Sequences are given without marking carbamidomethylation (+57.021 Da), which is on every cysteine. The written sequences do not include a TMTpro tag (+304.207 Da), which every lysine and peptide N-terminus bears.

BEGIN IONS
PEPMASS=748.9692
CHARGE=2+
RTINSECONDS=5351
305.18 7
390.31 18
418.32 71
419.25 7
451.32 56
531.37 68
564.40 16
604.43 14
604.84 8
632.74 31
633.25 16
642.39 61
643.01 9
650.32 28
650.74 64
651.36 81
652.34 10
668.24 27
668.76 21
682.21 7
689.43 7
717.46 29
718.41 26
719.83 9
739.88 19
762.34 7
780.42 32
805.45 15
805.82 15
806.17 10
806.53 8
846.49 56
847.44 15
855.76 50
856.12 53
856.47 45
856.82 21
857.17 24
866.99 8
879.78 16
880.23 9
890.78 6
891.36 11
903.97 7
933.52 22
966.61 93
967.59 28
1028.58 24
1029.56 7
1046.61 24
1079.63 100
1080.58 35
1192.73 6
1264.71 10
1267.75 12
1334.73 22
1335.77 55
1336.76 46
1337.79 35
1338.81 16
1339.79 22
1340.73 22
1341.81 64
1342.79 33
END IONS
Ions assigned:
y1 +K: 451.32
y2 +I: 564.40
y3 +S: 651.36
y4 +E: 780.42
y5 +W: 966.61
y6 +I: 1079.63
b1 +I: 418.32
b2 +I: 531.37
b3 +W: 717.46
b4 +E: 846.49
b5 +S: 933.52
b6 +I: 1046.61
y4-18: 762.34
b6-18: 1028.58
a1: 390.31
a3: 689.43
p-18^2: 739.88
b1 iso1: 419.25
y3 iso1: 652.34
b4 iso1: 847.44
y5 iso1: 967.59
b6-18 iso1: 1029.56
y6 iso1: 1080.58
Match: IIWESIK (confidence 99%)
Molecular formula: C59[13C]14H119N11[15N]4O17
Theoretical neutral mass: 1495.9259 Da
Mass error: -1.4 ppm
Intensity explained: 46%
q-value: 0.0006
Order not fixed by the main ion series: none

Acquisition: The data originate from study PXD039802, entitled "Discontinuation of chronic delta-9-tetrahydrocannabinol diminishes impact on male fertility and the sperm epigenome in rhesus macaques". The material is from Macaca mulatta. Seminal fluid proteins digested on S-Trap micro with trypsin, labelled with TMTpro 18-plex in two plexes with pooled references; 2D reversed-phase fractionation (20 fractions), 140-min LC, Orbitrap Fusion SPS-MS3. The sample: run type: fraction series; material: seminal fluid; mixed conditions: pre-THC, moderate THC, heavy THC and post-discontinuation samples plus pooled reference. Protein cleavage by trypsin. The spectra were recorded on Orbitrap Fusion. Expect fragment mass errors of up to 0.5 m/z.